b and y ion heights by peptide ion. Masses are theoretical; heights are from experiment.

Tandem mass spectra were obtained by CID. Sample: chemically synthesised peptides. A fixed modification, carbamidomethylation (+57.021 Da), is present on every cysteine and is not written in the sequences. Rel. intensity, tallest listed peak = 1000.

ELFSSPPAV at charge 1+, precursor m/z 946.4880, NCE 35
829.409, 150 (b8+)
704.361, 50 (y7+)
661.319, 20 (b6+)
564.266, 10 (b5+)
557.293, 30 (y6+)
470.261, 100 (y5+)
383.229, 1000 (y4+)
286.176, 40 (y3+)

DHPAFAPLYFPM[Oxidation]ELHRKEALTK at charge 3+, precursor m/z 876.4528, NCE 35
1241.123, 20 (b21++)
1190.599, 30 (b20++)
1188.133, 1000 (y20++)
1139.606, 70 (y19++)
1104.088, 120 (y18++)
1095.663, 10 (y9+)
1030.553, 110 (y17++)
995.035, 280 (y16++)
946.509, 10 (y15++)
889.967, 20 (y14++)
849.425, 90 (b8+)
845.520, 20 (y7+)
823.390, 20 (b14++)
808.435, 20 (y13++)
766.848, 10 (b13++)
734.901, 10 (y12++)
639.289, 30 (b6+)
568.251, 20 (b5+)
421.183, 10 (b4+)
253.093, 30 (b2+)

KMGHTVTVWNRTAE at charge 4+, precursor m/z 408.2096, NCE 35
685.844, 20 (y12++)
590.289, 120 (y5+)
555.271, 10 (b5+)
538.280, 30 (y9++)
520.771, 30 (b9++)
501.245, 30 (y13+++)
494.926, 1000 (b13+++)
476.246, 60 (y4+)
471.247, 170 (b12+++)
438.222, 260 (y7++)
427.731, 230 (b8++)
388.688, 80 (y6++)
385.531, 50 (b10+++)
378.197, 30 (b7++)
347.516, 430 (b9+++)
327.673, 10 (b6++)
320.145, 40 (y3+)
295.648, 20 (y5++)
219.098, 20 (y2+)
159.086, 30 (b3++)
148.060, 70 (y1+)
130.575, 30 (b2++)

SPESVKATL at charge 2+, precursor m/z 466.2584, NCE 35
800.415, 371 (b8+)
747.425, 500 (y7+)
699.367, 145 (b7+)
628.330, 81 (b6+)
618.382, 597 (y6+)
531.350, 258 (y5+)
500.235, 113 (b5+)
432.282, 323 (y4+)
422.742, 1000 (y8++)
401.167, 290 (b4+)
400.711, 258 (b8++)
374.216, 32 (y7++)
314.135, 258 (b3+)
304.187, 32 (y3+)
233.150, 113 (y2+)
185.092, 306 (b2+)

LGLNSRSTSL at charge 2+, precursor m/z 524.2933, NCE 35
934.495, 310 (y9+)
916.485, 190 (b9+)
877.474, 190 (y8+)
829.453, 690 (b8+)
764.390, 1000 (y7+)
728.405, 150 (b7+)
650.347, 520 (y6+)
641.373, 230 (b6+)
563.315, 190 (y5+)
485.272, 40 (b5+)
467.751, 320 (y9++)
458.746, 570 (b9++)
439.241, 700 (y8++)
415.230, 60 (b8++)
407.214, 80 (y4+)
398.240, 210 (b4+)
382.698, 20 (y7++)
364.706, 10 (b7++)
320.182, 40 (y3+)
284.197, 140 (b3+)
219.134, 380 (y2+)
171.113, 80 (b2+)

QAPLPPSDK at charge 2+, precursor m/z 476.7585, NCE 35
753.414, 379 (y7+)
543.277, 1000 (y5+)
446.225, 34 (y4+)
377.211, 276 (y7++)
200.103, 103 (b2+)

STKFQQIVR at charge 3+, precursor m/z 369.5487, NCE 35
720.367, 40 (b6+)
592.309, 30 (b5+)
515.330, 360 (y4+)
510.303, 130 (y8++)
459.780, 860 (y7++)
417.229, 70 (b7++)
395.732, 20 (y6++)
387.271, 240 (y3+)
360.687, 1000 (b6++)
317.182, 20 (b3+)
296.658, 50 (b5++)
274.187, 280 (y2+)
258.169, 20 (y4++)
194.139, 10 (y3++)
189.087, 130 (b2+)
175.119, 110 (y1+)